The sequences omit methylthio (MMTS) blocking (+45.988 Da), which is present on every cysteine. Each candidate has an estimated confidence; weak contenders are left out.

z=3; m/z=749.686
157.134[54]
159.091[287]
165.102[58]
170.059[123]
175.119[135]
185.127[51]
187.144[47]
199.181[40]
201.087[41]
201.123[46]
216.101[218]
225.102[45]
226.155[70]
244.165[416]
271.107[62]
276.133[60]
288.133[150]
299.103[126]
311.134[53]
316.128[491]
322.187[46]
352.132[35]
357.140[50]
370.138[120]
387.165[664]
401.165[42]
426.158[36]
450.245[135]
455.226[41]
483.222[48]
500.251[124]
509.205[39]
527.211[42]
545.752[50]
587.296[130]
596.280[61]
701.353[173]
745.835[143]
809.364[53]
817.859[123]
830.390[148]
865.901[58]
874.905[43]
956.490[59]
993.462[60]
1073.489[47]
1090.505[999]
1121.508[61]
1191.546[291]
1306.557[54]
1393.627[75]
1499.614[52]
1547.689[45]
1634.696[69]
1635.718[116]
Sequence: WEAIISGPSDTPYENHQFR
Assignment confidence: confident, 99%
Alternative assignments: n/a
Modified residues: none
Elemental formula: C101H143N27O32
Calculated monoisotopic mass: 2246.0392 Da
Cleavages seen: 17 of 18
Organism: Saccharomyces cerevisiae
Peaks accounted for:
| m/z | ion |
|---|---|
| 1090.505 | y8 |
| 387.165 | b3 |
| 316.128 | b2 |
| 1191.546 | y9 |
| 159.091 | imm. W |
| 701.353 | y5 |
| 288.133 | a2 |
| 830.390 | y6 |
| 745.835 | y12(2+) |
| 450.245 | y3 |
| 175.119 | y1 |
| 587.296 | y4 |
| 500.251 | b4 |
| 817.859 | y14(2+) |
| 1393.627 | y11 |
| 1634.696 | y14 |
| 596.280 | y9(2+) |
| 993.462 | y7 |
| 276.133 | internal-QF |
| 865.901 | y15-NH3(2+) |
| 1306.557 | y10 |
| 157.134 | internal-AI-CO |
| 185.127 | internal-AI |
| 545.752 | y8(2+) |
| 357.140 | internal-GPSD |
| 1073.489 | y8-NH3 |
| 201.123 | internal-IS |
| 322.187 | y2 |
| 1547.689 | y13 |
| 401.165 | internal-PSDT |
| 201.087 | internal-EA |

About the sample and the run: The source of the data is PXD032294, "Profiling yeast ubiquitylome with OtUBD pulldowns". Sample species: Saccharomyces cerevisiae. Experimental condition: material: whole cell lysate, affinity pulldown eluate; medium: YPD; time: mid-exponential phase. Cleaved with trypsin. The experiment used Q Exactive as its mass spectrometer.